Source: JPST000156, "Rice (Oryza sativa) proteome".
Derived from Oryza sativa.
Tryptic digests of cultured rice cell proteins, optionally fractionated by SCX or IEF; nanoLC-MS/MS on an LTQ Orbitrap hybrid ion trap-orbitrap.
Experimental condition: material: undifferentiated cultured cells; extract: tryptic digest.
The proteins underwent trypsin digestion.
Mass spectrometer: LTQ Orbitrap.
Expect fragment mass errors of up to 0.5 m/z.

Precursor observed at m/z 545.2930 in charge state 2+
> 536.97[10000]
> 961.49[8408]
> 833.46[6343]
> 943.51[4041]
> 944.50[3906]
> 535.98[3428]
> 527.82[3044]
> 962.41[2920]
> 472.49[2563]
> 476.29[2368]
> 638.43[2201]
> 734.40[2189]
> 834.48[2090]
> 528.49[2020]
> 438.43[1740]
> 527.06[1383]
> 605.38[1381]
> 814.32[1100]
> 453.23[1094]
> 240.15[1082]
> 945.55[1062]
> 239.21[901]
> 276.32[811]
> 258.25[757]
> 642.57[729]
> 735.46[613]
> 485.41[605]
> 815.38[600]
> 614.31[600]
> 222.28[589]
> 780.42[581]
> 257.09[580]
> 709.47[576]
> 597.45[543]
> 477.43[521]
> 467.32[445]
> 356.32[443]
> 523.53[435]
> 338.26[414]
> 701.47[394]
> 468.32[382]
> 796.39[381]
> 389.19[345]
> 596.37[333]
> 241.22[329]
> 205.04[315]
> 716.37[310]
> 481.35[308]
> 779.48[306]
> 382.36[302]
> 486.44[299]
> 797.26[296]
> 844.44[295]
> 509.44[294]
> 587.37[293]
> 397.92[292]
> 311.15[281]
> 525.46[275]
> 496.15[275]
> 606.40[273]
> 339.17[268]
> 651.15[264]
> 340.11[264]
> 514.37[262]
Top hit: KQVEESIEK (99%)
PTMs: none
Calculated monoisotopic mass: 1088.5714 Da
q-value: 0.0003
Residues the ladder does not order: none
Peaks accounted for: 961.49 is y8, 833.46 is y7, 943.51 is b8, 535.98 is prec-H2O(2+), 962.41 is y8 M+1, 472.49 is b8(2+) or y8-H2O(2+), 476.29 is y4, 734.40 is y6, 834.48 is y7 M+1, 605.38 is y5, 814.32 is b7, 240.15 is b2-NH3, 239.21 is b2-H2O, 276.32 is y2, 258.25 is y2-H2O, 735.46 is y6 M+1, 485.41 is b4, 614.31 is b5, 257.09 is b2, 477.43 is y4 M+1, 467.32 is b4-H2O, 356.32 is b3, 338.26 is b3-H2O, 701.47 is b6, 796.39 is b7-H2O, 389.19 is y3, 596.37 is b5-H2O, 716.37 is y6-H2O, 481.35 is y8(2+), 587.37 is y5-H2O, 606.40 is y5 M+1